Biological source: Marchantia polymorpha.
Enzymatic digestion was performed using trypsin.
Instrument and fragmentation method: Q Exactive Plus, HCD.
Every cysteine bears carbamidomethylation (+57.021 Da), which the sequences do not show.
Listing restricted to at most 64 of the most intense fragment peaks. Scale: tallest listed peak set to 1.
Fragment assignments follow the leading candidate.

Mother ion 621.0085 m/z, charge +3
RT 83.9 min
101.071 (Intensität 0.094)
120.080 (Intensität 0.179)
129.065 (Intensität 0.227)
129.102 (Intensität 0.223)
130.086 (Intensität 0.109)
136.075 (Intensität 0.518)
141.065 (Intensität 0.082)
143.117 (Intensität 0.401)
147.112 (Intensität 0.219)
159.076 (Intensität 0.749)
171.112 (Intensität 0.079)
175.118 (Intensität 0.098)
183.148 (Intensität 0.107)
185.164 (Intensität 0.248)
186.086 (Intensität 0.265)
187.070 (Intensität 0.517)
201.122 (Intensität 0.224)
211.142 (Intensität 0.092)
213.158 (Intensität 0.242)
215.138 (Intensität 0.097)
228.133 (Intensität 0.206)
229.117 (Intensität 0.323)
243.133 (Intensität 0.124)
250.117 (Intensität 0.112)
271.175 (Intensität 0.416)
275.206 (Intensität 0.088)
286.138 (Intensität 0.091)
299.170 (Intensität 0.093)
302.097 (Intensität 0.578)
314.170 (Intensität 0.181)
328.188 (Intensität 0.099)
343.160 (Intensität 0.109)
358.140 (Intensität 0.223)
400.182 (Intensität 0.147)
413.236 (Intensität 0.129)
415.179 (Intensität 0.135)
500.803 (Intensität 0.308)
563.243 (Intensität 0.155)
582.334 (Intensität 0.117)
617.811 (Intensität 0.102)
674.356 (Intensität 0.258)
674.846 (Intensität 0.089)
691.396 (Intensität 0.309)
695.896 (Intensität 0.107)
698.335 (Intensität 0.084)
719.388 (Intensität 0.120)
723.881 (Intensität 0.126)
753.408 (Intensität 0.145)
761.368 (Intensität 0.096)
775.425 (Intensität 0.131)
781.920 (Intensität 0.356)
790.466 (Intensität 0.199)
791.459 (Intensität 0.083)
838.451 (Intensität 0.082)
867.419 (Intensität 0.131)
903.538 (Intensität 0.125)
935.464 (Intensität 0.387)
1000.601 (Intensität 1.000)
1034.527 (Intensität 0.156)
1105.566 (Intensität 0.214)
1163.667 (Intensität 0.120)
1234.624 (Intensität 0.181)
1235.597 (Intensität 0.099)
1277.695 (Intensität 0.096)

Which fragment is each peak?
101.071 a2, 129.065 b2, 129.102 y1-H2O, 130.086 y1-NH3, 136.075 imm(Y), 147.112 y1, 186.086 b3, 228.133 internal-GGL, 271.175 a4, 275.206 y2, 286.138 internal-LGD, 299.170 b4, 343.160 internal-DLN, 400.182 internal-GDLN, 500.803 y9²⁺, 582.334 y10²⁺, 691.396 y6, 695.896 y12²⁺, 698.335 b8, 753.408 y13²⁺, 781.920 y14²⁺, 790.466 y7, 838.451 y15²⁺, 903.538 y8, 1000.601 y9, 1163.667 y10, 1277.695 y11

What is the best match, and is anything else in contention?
AGGLGDLNYPLVSDLTKK
Conf.: 99%

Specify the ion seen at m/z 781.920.
The peak at m/z 781.920 is assigned to y14²⁺, which represents the last 14 residues (GDLNYPLVSDLTKK), charge 2+.

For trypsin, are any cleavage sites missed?
1 found, after K17.

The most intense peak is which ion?
What appears at m/z 1000.601 is y9, namely the last 9 residues (PLVSDLTKK), charge 1+.